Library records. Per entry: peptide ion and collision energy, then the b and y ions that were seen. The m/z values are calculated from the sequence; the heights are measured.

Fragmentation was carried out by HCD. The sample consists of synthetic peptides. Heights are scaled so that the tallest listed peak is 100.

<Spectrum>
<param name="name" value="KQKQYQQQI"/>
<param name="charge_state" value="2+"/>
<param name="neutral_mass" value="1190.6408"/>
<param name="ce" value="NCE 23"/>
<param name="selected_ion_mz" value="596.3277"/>
<Mz>530.780 804.436 932.495 260.160 1063.553 935.495 679.341 513.314 388.219 385.256 676.378 257.161</Mz>
<abundance>100 44 43 35 34 31 21 18 18 16 16 11</abundance>
<ion>"b8^2+" "b6" "b7" "y2" "y8" "y7" "y5" "b4" "y3" "b3" "b5" "b2"</ion>
</Spectrum>

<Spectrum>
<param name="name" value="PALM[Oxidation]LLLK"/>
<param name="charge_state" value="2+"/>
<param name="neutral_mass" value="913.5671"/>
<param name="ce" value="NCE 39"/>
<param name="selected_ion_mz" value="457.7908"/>
<Mz>147.113 169.097 429.217 542.301 260.197 282.181 373.281 486.365 817.522 633.400</Mz>
<abundance>100 84 55 48 37 33 26 15 14 7</abundance>
<ion>"y1" "b2" "b4" "b5" "y2" "b3" "y3" "y4" "y7" "y5"</ion>
</Spectrum>

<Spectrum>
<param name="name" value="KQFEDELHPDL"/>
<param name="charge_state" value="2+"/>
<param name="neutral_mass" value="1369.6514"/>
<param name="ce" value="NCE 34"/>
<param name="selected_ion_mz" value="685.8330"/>
<Mz>344.182 1027.484 1114.505 890.425 481.241 132.102 257.161 247.129 967.437 648.299 838.394 1242.564 514.246 777.341 404.229</Mz>
<abundance>100 31 21 19 17 13 13 10 9 8 7 6 5 5 4</abundance>
<ion>"y3" "b8" "y9" "b7" "y4" "y1" "b2" "y2" "y8" "b5" "y7" "y10" "b8^2+" "b6" "b3"</ion>
</Spectrum>

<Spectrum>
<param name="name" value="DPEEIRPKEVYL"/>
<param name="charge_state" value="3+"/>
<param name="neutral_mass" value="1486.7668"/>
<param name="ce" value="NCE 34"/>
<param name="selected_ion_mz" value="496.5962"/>
<Mz>132.102 295.165 638.351 213.087 342.130 471.172 509.308 573.830 547.777 686.877 597.312 740.357 452.766 748.424 904.525 483.256</Mz>
<abundance>100 72 34 31 20 16 15 13 11 11 9 8 5 5 4 3</abundance>
<ion>"y1" "y2" "y10^2+" "b2" "b3" "b4" "y8^2+" "y9^2+" "b9^2+" "y11^2+" "b10^2+" "b6" "y7^2+" "y6" "y7" "b8^2+"</ion>
</Spectrum>

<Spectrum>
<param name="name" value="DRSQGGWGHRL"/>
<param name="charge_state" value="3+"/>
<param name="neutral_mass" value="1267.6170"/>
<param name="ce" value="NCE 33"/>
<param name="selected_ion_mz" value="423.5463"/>
<Mz>482.283 601.269 132.102 425.262 241.645 668.363 334.685 213.135 544.247 487.226 288.203 725.384 391.706 782.406 394.178 272.135 359.167 363.196 272.627</Mz>
<abundance>100 51 26 18 17 16 12 11 11 10 9 6 6 5 5 4 4 3 2</abundance>
<ion>"y4" "b6" "y1" "y3" "y4^2+" "y5" "y5^2+" "y3^2+" "b5" "b4" "y2" "y6" "y7^2+" "y7" "b7^2+" "b2" "b3" "y6^2+" "b5^2+"</ion>
</Spectrum>

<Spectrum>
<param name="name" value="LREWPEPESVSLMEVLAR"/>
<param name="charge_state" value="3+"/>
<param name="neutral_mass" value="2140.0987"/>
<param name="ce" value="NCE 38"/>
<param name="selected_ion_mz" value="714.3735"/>
<Mz>811.410 918.508 718.392 587.351 175.119 458.309 831.476 585.314 1037.505 1104.608 246.156 1017.576 1124.537 359.240 399.235 1330.703 682.367 270.192 1233.651 406.208</Mz>
<abundance>100 75 60 38 35 32 30 28 18 16 15 14 14 12 10 10 8 5 5 3</abundance>
<ion>"b6" "y8" "y6" "y5" "y1" "y4" "y7" "b4" "b8" "y10" "y2" "y9" "b9" "y3" "b3" "y12" "b5" "b2" "y11" "b6^2+"</ion>
</Spectrum>